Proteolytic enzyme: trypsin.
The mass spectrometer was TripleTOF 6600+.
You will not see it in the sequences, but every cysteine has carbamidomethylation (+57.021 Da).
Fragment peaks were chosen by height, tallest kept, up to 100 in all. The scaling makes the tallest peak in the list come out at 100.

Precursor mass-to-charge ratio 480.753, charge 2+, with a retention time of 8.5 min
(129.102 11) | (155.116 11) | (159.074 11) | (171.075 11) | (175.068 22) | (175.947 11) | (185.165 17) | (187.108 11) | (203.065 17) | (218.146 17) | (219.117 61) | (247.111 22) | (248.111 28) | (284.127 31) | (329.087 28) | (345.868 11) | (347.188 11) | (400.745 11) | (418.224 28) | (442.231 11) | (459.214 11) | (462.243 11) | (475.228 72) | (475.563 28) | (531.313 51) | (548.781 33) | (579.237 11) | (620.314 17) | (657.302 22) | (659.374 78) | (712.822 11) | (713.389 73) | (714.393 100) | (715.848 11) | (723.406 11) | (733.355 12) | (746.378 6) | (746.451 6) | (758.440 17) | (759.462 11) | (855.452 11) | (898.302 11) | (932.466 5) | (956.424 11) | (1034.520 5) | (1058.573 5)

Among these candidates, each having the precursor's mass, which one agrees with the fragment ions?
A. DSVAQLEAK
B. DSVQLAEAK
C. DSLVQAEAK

B, i.e. DSVQLAEAK. Matched b and y ions: 5 for A, 7 for B and 5 for C.

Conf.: 99%
Peaks accounted for: [(129.102, "y1-18"), (175.068, "a2"), (203.065, "b2"), (218.146, "y2"), (284.127, "b3-18"), (347.188, "y3"), (418.224, "y4"), (442.231, "int QLAE"), (531.313, "y5"), (659.374, "y6"), (758.440, "y7")]